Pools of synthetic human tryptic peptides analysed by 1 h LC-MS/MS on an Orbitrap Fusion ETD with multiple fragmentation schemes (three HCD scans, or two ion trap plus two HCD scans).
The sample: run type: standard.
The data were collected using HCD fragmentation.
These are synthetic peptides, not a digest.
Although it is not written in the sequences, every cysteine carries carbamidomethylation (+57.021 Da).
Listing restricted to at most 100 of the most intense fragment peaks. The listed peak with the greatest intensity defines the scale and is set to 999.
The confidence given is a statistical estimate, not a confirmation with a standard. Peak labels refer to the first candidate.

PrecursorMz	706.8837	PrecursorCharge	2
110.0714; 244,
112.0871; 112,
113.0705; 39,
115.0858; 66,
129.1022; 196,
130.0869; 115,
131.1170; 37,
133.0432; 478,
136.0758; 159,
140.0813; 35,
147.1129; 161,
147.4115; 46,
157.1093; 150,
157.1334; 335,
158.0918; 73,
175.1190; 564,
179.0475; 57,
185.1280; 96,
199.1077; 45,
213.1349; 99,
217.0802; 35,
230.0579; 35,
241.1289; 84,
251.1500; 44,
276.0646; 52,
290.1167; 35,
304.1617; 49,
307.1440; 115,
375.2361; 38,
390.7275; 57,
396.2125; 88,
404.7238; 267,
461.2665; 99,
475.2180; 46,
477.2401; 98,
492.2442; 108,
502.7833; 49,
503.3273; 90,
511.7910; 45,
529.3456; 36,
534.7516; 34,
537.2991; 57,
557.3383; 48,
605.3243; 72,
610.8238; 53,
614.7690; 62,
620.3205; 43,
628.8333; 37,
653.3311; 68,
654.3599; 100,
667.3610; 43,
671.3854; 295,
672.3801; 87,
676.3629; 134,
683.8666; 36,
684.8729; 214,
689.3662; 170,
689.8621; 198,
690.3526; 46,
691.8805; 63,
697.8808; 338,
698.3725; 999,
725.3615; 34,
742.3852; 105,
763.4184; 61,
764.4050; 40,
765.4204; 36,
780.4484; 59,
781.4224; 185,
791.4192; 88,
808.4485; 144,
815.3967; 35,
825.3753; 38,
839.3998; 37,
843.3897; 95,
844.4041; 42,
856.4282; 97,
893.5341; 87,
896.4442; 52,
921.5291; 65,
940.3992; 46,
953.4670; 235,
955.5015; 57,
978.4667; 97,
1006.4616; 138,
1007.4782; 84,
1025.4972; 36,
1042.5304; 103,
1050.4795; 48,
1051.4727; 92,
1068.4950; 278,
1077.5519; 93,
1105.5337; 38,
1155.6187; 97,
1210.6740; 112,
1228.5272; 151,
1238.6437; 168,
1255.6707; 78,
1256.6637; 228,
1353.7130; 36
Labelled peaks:
* 175.1190 = y1+
* 304.1617 = y2+
* 492.2442 = y4+
* 605.3243 = y5+
* 742.3852 = y6+
* 856.4282 = y7+
* 955.5015 = y8+
* 1042.5304 = y9+
* 1155.6187 = y10+
* 1256.6637 = y11+
* 628.8333 = y11++
* 557.3383 = b5+
* 671.3854 = b6+
* 808.4485 = b7+
* 404.7238 = b7++
* 921.5291 = b8+
* 461.2665 = b8++
* 511.7910 = b9++
* 1238.6437 = b11+
* 157.1093 = y1-H2O+
* 158.0918 = y1-NH3+
* 475.2180 = y4-NH3+
* 725.3615 = y6-NH3+
* 839.3998 = y7-NH3+
* 1025.4972 = y9-NH3+
* 620.3205 = y11-NH3++
* 241.1289 = b2-NH3+
* 654.3599 = b6-NH3+
* 791.4192 = b7-NH3+
* 396.2125 = b7-NH3++
* 502.7833 = b9-H2O++
* 610.8238 = b11-H2O++
* 529.3456 = a5+
* 780.4484 = a7+
* 893.5341 = a8+
* 697.8808 = parent-H2O++
* 698.3725 = parent-NH3++
* 217.0802 = int(SE)
* 251.1500 = int(HL)
* 110.0714 = immonium H
* 112.0871 = immonium R-NH3
Suggested sequence: RTLSVNHLTSER (prob. 99%)
Modified residues: none; Theoretical neutral mass: 1411.7532 Da; Backbone bonds with an ion: 11 of 11; Neutral mass: 1411.753 Da